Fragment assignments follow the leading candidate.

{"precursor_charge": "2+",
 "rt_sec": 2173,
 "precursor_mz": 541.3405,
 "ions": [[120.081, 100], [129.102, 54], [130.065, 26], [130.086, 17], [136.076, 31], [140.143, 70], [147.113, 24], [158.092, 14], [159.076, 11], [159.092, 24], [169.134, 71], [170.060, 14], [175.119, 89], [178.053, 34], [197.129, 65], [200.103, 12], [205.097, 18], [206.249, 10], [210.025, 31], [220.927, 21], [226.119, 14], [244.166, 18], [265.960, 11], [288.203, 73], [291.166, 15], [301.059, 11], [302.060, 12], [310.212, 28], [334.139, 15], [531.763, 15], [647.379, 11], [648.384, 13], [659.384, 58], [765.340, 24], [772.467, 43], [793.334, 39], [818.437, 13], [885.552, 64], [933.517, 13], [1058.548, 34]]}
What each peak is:
158.09,y(1)-NH3
169.13,a(2)
175.12,y(1)
197.13,b(2)
310.21,b(3)
659.38,y(6)
772.47,y(7)
885.55,y(8)
Candidates:
* PVLLGSLLNR | 80%
Neutral mass: 1080.666 Da

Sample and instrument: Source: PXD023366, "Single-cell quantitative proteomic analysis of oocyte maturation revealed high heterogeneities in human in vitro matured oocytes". Species: Homo sapiens. Sample details: material: oocyte (single cell); time: germinal vesicle stage; treatment: none (immature). Proteolysis: trypsin. Fragment spectra were generated by HCD and measured on Q Exactive HF.